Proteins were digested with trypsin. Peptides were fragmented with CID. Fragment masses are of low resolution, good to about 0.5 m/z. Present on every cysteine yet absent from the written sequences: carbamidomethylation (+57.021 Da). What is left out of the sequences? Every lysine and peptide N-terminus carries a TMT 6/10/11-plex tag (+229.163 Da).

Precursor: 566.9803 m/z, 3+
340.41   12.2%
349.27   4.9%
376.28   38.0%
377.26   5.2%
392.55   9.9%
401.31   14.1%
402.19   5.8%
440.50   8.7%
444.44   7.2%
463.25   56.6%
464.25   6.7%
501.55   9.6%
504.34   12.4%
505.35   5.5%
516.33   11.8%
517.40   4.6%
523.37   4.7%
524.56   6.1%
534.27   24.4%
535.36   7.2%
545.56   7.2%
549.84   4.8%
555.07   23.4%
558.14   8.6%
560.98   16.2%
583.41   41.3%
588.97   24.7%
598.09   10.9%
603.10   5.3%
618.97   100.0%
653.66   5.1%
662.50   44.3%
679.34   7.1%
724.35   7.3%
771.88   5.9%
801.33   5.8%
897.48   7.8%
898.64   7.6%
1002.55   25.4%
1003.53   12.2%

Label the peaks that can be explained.
y1 +K (376.28); y2 +S (463.25); y3 +A (534.27); y4++ +Y (349.27); b4 (724.35); b5++ +Y (444.44); b6 +D (1002.55); b6++ (501.55); b7++ +Y (583.41); b8++ +A (618.97); b9++ +S (662.50); y3-H2O (516.33); precursor-H2O+++ (560.98); y1 isotope (377.26); y2 isotope (464.25); y3-H2O isotope (517.40); y3 isotope (535.36); b6 isotope (1003.53)

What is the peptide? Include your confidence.
LFSFYDYASK
Reliability: probable